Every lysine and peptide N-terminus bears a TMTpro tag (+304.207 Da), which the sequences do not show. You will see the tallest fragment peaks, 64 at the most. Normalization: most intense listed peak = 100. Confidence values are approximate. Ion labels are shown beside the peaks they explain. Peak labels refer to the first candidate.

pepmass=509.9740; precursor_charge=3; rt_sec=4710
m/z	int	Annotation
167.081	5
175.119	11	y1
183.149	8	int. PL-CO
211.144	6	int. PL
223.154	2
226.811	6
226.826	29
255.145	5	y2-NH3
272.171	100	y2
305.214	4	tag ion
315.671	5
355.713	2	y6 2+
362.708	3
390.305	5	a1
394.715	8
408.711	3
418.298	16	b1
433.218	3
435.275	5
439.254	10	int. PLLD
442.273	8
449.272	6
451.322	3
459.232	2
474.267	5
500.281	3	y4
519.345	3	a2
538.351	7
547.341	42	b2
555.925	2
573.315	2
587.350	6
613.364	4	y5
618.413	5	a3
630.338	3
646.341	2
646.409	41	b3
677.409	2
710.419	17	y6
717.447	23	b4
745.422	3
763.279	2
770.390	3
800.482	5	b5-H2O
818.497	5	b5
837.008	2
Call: IEVATPLLDPR
Probability: 99%
Error: +0.6 ppm; Share of listed intensity explained: 71%; Bond coverage: 9 of 10; Stretches of unproven order: L8-D9

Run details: Proteins were digested with trypsin. The instrument used was Orbitrap Fusion Lumos.